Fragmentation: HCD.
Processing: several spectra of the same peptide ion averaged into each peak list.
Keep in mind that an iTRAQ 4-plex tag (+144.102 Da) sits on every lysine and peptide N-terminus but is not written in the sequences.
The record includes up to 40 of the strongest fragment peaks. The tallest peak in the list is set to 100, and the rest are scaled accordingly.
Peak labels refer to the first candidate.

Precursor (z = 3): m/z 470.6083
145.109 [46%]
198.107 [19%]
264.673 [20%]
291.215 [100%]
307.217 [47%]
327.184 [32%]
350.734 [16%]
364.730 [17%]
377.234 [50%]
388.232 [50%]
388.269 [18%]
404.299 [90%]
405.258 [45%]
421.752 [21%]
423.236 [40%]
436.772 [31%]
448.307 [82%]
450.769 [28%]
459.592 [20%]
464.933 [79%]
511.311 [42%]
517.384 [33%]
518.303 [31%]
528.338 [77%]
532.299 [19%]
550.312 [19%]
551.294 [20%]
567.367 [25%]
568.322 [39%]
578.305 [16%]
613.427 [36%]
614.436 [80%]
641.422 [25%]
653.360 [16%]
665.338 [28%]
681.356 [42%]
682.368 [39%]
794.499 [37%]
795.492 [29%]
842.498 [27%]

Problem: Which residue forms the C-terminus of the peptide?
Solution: That is asparagine (N).

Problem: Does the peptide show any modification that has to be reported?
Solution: No, nothing to report.

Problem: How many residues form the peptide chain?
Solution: Length: 9 residues.

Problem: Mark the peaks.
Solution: 405.26 = y2+, 568.32 = y3+, 682.37 = y4+, 528.34 = b3+, 264.67 = b3++, 641.42 = b4+, 364.73 = b5++, 842.50 = b6+, 421.75 = b6++, 388.23 = y2-NH3+, 550.31 = y3-H2O+, 551.29 = y3-NH3+, 665.34 = y4-NH3+, 511.31 = b3-NH3+, 613.43 = a4+, 464.93 = p-NH3+++, 145.11 = whole tag

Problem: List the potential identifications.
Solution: RINLSNYKN
Reliability: 99%

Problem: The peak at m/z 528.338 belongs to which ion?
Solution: Peak at m/z 528.338, assigned b3+: the first 3 residues (RIN), charge 1+.